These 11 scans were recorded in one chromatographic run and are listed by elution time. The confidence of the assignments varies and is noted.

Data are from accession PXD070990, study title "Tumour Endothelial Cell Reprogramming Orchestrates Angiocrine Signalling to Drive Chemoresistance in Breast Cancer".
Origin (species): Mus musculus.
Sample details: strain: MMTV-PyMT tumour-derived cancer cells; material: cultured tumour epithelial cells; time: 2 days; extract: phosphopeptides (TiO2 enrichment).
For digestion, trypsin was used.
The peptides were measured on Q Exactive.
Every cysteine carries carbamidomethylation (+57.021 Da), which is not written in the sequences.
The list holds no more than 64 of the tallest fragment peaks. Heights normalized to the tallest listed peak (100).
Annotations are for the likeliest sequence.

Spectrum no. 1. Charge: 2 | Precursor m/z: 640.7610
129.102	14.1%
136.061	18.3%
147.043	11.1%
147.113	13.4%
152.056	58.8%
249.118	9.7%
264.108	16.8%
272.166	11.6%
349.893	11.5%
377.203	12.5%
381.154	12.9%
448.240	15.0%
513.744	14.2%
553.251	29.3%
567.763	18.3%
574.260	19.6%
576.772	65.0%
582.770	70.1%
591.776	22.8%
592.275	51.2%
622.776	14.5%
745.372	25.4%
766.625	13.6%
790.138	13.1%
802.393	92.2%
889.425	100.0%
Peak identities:
147.113  y1 +K
377.203  y3 +TE
448.240  y4 +A
745.372  y7 +PAE
802.393  y8 +G
889.425  y9 +S
513.744  y10++ +H
129.102  y1-H2O
381.154  b4-H3PO4
591.776  p-H3PO4++
Candidates:
1. S[Phospho]SHSGPAEATEK [0.50]
2. SS[Phospho]HSGPAEATEK [0.50]
The doubt is over which residue is modified.

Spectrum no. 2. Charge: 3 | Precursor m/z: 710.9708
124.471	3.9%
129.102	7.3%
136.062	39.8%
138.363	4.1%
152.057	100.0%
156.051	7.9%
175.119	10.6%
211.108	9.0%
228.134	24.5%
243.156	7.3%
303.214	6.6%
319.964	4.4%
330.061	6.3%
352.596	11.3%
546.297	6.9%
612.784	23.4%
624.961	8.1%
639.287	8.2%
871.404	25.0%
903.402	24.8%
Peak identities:
175.119  y1 +R
303.214  y2 +K
546.297  y4 +NE
639.287  y10++
228.134  b2 +VQ
903.402  y15-H3PO4++
211.108  b2-NH3
Candidates:
1. VQAM[Oxidation]QIS[Phospho]EKEDDDNEKR [0.90]
Precursor error: -1.4 ppm

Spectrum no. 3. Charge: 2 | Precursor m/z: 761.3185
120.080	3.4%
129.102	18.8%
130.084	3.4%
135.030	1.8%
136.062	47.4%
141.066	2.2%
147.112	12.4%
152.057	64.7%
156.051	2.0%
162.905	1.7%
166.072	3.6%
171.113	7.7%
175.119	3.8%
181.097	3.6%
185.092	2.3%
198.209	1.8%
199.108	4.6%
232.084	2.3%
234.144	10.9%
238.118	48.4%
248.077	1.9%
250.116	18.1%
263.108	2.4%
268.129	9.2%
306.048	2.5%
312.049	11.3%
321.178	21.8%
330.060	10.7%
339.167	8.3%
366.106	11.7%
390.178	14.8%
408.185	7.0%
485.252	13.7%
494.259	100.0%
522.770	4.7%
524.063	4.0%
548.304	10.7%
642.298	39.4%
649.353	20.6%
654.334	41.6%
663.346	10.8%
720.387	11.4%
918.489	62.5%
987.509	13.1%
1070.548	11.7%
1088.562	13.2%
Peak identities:
147.112  y1 +K
234.144  y2 +S
321.178  y3 +S
548.304  y5 +NI
649.353  y6 +T
720.387  y7 +A
918.489  y9 +PT
642.298  y12++ +PTS[Phospho]
129.102  y1-H2O
130.084  y1-NH3
987.509  y10-H3PO4
494.259  y10-H3PO4++
1088.562  y11-H3PO4
141.066  b2-H3PO4
238.118  b3-H3PO4
339.167  b4-H3PO4
171.113  internal PT-CO
181.097  internal PT-H2O
199.108  internal PT
366.106  internal PTS[Phospho]
Candidates:
1. S[Phospho]APTS[Phospho]PTATNISSK [0.99]
Precursor error: +4.2 ppm

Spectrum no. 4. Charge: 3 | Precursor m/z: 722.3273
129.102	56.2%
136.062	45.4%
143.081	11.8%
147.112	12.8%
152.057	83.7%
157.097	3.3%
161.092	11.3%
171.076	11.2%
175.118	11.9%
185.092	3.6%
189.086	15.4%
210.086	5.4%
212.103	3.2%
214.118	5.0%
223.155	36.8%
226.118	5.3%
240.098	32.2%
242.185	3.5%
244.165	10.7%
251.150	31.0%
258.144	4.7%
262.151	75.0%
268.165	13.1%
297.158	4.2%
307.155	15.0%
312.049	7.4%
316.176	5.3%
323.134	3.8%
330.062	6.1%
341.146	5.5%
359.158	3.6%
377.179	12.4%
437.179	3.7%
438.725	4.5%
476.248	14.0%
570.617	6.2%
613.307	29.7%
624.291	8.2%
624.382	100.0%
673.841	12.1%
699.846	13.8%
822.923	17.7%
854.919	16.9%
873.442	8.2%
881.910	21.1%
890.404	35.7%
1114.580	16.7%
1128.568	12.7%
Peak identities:
175.118  y1 +R
262.151  y2 +S
377.179  y3 +D
476.248  y4 +V
613.307  y5 +H
307.155  y5++
1114.580  y10
699.846  y12++ +HM[Oxidation]
854.919  y15++ +PNV
189.086  b2 +ST
822.923  y15-CH4SO++
171.076  b2-H2O
359.158  b4-H3PO4
161.092  a2
Candidates:
1. STST[Phospho]PNVHM[Oxidation]VSTTLHVDSR [0.60]
2. STS[Phospho]TPNVHM[Oxidation]VSTTLHVDSR [0.30]
3. S[Phospho]TSTPNVHM[Oxidation]VSTTLHVDSR [0.05]
The doubt is over which residue is modified.

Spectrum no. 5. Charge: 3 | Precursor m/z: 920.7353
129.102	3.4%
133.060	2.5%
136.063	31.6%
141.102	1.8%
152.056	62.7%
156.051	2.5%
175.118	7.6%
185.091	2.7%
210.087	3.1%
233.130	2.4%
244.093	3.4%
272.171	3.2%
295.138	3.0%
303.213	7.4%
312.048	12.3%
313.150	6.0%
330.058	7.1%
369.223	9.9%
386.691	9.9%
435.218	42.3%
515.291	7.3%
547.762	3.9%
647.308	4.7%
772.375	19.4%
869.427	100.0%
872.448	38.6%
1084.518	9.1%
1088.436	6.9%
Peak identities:
175.118  y1 +R
272.171  y2 +P
772.375  y7
386.691  y7++
869.427  y8 +P
435.218  y8++
1084.518  y10 +SQ
244.093  b2 +DQ
313.150  a3
185.091  internal SP
Candidates:
1. DQPDGTSLSPAQS[Phospho]PSQSQPPAACTPR [0.25]
2. DQPDGTSLS[Phospho]PAQSPSQSQPPAACTPR [0.20]
3. DQPDGTSLSPAQSPS[Phospho]QSQPPAACTPR [0.05]
4. DQPDGTS[Phospho]LSPAQSPSQSQPPAACTPR [0.05]
The doubt is over which residue is modified.

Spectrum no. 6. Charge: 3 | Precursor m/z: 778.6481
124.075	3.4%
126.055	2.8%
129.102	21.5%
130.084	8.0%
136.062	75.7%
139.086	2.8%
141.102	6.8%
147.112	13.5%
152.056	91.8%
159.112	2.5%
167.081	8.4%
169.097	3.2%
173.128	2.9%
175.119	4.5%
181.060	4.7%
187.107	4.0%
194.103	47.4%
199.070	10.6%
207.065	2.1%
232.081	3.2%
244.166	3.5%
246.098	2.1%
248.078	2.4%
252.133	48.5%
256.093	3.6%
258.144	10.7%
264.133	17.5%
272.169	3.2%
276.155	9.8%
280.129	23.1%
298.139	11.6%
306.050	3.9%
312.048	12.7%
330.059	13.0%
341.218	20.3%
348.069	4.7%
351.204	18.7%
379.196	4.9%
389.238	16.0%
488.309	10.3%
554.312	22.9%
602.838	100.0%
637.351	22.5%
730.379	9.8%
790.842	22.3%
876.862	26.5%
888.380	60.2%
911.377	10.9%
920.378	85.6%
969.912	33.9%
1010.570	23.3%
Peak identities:
147.112  y1 +K
276.155  y2 +E
389.238  y3 +L
488.309  y4 +V
790.842  y13++
876.862  y15++ +GD
920.378  y16++ +S
969.912  y17++ +V
129.102  y1-H2O
130.084  y1-NH3
258.144  y2-H2O
888.380  y16-CH4SO++
911.377  y16-H2O++
199.070  b2-H3PO4
298.139  b3-H3PO4
Candidates:
1. ES[Phospho]VVSGDDRAEEDM[Oxidation]DDVLEK [0.90]
Precursor error: -1.3 ppm

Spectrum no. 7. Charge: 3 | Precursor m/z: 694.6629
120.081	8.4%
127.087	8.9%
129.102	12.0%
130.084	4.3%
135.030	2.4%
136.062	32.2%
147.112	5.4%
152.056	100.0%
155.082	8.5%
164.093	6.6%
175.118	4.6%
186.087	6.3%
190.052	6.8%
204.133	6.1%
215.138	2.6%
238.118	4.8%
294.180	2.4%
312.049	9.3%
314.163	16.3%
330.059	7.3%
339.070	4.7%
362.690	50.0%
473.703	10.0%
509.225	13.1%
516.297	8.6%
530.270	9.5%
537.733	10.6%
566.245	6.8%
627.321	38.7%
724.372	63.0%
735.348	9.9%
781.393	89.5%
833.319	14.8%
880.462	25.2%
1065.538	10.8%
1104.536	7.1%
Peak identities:
175.118  y1 +R
530.270  y6
627.321  y7 +P
314.163  y7++
724.372  y8 +P
362.690  y8++
781.393  y9 +G
880.462  y10 +V
1065.538  y13 +GGA
339.070  b3 +NGS[Phospho]
833.319  b9
1104.536  b14-H3PO4
127.087  internal GP-CO
155.082  internal GP
186.087  internal AGG
Candidates:
1. NGS[Phospho]PTPAGALAGGAVGPPGGPGSR [0.75]
2. NGSPT[Phospho]PAGALAGGAVGPPGGPGSR [0.10]
The doubt is over which residue is modified.

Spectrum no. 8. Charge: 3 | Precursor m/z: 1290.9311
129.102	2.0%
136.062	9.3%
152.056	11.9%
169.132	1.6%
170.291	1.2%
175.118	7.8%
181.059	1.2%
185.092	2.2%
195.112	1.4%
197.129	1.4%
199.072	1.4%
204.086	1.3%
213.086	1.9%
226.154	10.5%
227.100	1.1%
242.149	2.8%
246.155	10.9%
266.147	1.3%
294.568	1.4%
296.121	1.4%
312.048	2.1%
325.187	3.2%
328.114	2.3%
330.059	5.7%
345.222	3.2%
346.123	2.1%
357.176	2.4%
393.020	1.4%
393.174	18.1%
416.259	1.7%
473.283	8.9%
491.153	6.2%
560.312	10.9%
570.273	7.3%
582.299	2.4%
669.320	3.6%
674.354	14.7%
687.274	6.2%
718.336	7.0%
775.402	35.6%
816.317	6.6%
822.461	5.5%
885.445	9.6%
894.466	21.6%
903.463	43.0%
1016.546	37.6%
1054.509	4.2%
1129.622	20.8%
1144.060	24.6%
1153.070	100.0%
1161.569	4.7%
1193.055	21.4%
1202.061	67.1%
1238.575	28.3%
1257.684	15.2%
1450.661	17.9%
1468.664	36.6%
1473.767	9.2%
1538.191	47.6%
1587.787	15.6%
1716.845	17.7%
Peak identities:
175.118  y1 +R
246.155  y2 +A
345.222  y3 +V
416.259  y4 +A
473.283  y5 +G
560.312  y6 +S
674.354  y7 +N
775.402  y8 +T
903.463  y9 +Q
1016.546  y10 +L
1129.622  y11 +L
1257.684  y12 +Q
1473.767  y14 +SE
1587.787  y15 +N
1716.845  y16 +E
1202.061  y22++
1468.664  b13
885.445  y9-H2O
1153.070  y22-H3PO4++
1193.055  y22-H2O++
213.086  b2-H2O
1450.661  b13-H2O
169.132  internal PV-CO
185.092  internal PS
195.112  internal PP
197.129  internal PV
226.154  internal PK
227.100  internal PE
242.149  internal QL
325.187  internal PVQ
491.153  internal PPES[Phospho]
669.320  internal PVQDTQ
687.274  internal PPES[Phospho]PV
Candidates:
1. ETPSCPKPVQDTQPPES[Phospho]PVENSEQLLQTNSGAVAR [0.90]
Precursor error: -1.7 ppm

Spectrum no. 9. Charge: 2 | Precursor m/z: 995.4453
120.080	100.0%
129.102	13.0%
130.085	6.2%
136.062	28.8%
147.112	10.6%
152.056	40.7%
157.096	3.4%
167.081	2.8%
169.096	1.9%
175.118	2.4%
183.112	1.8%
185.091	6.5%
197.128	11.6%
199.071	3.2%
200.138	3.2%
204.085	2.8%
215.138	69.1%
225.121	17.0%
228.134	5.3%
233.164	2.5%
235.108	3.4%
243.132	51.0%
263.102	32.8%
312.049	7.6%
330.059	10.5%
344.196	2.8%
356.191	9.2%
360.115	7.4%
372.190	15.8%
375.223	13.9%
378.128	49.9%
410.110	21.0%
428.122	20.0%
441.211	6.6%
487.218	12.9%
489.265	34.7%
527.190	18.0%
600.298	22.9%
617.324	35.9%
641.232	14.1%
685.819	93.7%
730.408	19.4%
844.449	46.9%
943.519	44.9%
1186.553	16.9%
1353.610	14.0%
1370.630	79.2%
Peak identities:
147.112  y1 +K
375.223  y3 +LD
489.265  y4 +N
617.324  y5 +Q
730.408  y6 +I
844.449  y7 +N
943.519  y8 +V
1186.553  y9 +Y[Phospho]
1370.630  y11 +PS
685.819  y11++
243.132  b2 +EL
129.102  y1-H2O
130.085  y1-NH3
600.298  y5-NH3
1353.610  y11-NH3
225.121  b2-H2O
372.190  b3-H2O
487.218  b4-H2O
215.138  a2
157.096  internal PS-CO
167.081  internal PS-H2O
185.091  internal PS
200.138  internal NI-CO
228.134  internal NI
235.108  internal FD-CO
263.102  internal FD
356.191  internal NIQ
378.128  internal FDD
410.110  internal PSY[Phospho]-H2O
428.122  internal PSY[Phospho]
527.190  internal PSY[Phospho]V
641.232  internal PSY[Phospho]VN
120.080  Imm-F
Candidates:
1. ELFDDPSY[Phospho]VNIQNLDK [0.95]
Precursor error: -0.4 ppm

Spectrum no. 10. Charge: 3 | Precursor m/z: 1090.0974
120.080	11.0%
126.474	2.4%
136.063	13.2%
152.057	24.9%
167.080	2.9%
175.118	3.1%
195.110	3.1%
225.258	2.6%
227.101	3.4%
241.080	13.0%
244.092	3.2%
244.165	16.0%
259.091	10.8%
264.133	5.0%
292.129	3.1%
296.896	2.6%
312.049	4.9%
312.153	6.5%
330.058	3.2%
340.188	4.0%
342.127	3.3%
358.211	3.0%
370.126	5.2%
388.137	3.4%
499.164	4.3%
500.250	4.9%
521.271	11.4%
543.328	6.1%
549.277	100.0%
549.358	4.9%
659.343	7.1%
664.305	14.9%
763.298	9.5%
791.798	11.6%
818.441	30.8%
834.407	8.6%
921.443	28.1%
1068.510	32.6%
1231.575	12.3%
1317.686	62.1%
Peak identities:
175.118  y1 +R
549.277  y4 +PNY
664.305  y5 +D
834.407  y7 +AV
921.443  y8 +S
1068.510  y9 +F
1231.575  y10 +Y
499.164  b8++
241.080  internal EE-H2O
259.091  internal EE
264.133  internal QY-CO
292.129  internal QY
312.153  internal VDP
370.126  internal EEE-H2O
388.137  internal EEE
120.080  Imm-F
Candidates:
1. S[Phospho]AVHYDEDSGSEEET[Phospho]LQYFSAVDPNYR [0.20]
2. S[Phospho]AVHYDEDSGS[Phospho]EEETLQYFSAVDPNYR [0.15]
3. S[Phospho]AVHYDEDS[Phospho]GSEEETLQYFSAVDPNYR [0.15]
4. SAVHY[Phospho]DEDSGSEEET[Phospho]LQYFSAVDPNYR [0.05]
The doubt is over which residue is modified.

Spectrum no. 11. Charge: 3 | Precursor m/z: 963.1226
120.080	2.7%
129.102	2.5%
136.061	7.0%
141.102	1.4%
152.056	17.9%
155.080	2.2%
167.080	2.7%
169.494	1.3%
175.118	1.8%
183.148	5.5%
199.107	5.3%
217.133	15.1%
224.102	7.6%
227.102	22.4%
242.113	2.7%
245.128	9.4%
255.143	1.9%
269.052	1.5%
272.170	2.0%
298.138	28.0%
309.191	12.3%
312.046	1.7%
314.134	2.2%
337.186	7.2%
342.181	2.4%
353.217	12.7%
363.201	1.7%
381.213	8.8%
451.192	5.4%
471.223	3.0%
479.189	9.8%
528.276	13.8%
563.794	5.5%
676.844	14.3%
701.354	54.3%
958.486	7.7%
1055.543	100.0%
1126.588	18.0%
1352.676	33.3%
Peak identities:
175.118  y1 +R
272.170  y2 +P
701.354  y7
958.486  y10 +GSL
1055.543  y11 +P
528.276  y11++
1126.588  y12 +A
563.794  y12++
1352.676  y14 +PE
676.844  y14++
269.052  b2 +TS[Phospho]
479.189  b4 +PI
255.143  y2-NH3
381.213  b4-H3PO4
451.192  a4
155.080  internal PG
199.107  internal PE-CO
217.133  internal PF-CO
224.102  internal PGS-H2O
227.102  internal PE
242.113  internal PGS
245.128  internal PF
298.138  internal PEA
314.134  internal PES
342.181  internal PFP
471.223  internal PFPE
120.080  Imm-F
Candidates:
1. TS[Phospho]PIPESSPAPFPFPEAPGSLPSSSAPR [0.85]
Precursor error: -0.6 ppm